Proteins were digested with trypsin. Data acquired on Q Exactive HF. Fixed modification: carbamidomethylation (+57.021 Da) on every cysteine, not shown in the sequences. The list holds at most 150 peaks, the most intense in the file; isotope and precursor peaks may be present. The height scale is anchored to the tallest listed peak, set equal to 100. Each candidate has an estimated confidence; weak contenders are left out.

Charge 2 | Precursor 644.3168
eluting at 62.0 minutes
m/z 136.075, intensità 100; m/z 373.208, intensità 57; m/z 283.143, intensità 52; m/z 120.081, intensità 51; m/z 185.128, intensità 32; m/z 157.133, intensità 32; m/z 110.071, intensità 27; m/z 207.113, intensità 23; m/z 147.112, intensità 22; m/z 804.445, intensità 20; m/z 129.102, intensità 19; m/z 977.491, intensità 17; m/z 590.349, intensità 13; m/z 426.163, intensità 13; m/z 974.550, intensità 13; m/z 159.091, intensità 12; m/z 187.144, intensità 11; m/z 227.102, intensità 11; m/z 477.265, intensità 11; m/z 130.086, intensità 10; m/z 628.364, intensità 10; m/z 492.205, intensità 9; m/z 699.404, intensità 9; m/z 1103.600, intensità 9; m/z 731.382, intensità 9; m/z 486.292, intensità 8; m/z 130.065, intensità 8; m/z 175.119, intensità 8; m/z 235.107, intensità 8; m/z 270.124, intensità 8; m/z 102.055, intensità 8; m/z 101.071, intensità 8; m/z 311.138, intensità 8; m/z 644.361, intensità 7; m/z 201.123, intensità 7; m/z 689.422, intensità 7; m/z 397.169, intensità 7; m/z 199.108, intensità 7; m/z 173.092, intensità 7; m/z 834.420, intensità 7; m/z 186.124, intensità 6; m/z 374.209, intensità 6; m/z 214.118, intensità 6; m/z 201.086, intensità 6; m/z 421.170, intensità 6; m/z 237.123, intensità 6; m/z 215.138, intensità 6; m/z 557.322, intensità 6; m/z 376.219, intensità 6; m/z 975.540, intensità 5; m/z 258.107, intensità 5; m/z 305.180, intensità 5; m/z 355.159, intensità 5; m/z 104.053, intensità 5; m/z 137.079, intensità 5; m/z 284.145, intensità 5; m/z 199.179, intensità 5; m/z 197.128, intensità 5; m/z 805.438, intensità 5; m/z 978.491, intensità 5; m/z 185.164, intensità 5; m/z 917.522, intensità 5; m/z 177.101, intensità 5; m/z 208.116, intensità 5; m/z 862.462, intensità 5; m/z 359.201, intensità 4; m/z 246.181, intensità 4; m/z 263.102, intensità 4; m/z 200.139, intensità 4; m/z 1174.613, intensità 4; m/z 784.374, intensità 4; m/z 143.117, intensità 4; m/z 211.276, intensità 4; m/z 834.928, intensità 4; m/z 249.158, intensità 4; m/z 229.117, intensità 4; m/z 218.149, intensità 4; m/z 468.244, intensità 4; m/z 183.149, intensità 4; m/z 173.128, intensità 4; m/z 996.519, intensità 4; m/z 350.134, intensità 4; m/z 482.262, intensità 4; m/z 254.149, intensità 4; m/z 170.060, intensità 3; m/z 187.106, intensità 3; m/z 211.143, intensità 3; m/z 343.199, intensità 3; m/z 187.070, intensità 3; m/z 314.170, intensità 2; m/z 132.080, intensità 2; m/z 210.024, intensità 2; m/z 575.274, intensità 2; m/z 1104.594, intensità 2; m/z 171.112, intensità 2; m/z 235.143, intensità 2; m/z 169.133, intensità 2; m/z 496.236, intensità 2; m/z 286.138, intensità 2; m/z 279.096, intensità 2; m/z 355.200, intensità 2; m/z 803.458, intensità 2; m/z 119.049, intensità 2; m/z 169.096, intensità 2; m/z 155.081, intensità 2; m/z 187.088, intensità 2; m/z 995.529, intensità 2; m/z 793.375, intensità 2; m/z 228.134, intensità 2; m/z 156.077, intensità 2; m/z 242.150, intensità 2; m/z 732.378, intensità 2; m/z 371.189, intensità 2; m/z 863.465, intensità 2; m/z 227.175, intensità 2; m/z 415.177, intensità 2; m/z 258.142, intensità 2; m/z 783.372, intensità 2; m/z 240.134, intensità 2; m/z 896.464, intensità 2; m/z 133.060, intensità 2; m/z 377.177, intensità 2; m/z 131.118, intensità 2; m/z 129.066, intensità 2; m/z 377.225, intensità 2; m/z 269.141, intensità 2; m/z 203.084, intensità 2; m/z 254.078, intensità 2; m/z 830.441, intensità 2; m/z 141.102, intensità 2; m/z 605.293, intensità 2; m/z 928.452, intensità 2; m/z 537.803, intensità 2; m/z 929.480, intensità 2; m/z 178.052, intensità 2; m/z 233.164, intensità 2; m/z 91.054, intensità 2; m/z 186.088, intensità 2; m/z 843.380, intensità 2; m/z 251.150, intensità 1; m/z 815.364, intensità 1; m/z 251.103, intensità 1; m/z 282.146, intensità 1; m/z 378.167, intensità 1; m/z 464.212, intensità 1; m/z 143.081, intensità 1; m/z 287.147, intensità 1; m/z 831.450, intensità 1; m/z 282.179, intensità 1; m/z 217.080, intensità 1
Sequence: YFDYAAALPEK
Est. probability: 99%
Monoisotopic mass: 1286.6183 Da
Precursor error: +0.6 ppm
Matched intensity: 42%
Bond coverage: 8 of 10
Order not shown by the fragments: Y1-F2, P9-E10
Peak annotations:
- 147.11: y1
- 373.21: y3
- 486.29: y4
- 557.32: y5
- 628.36: y6
- 699.40: y7
- 862.46: y8
- 977.49: y9
- 311.14: b2
- 426.16: b3
- 129.10: y1-H2O
- 130.09: y1-NH3
- 258.14: y2-H2O
- 355.20: y3-H2O
- 283.14: a2
- 214.12: int AAA
- 282.18: int ALP
- 350.13: int DYA
- 421.17: int DYAA
- 102.06: imm(E)
- 120.08: imm(F)
- 136.08: imm(Y)
- 137.08: imm(Y) 13C
- 284.15: a2 13C
- 374.21: y3 13C
- 863.47: y8 13C
- 978.49: y9 13C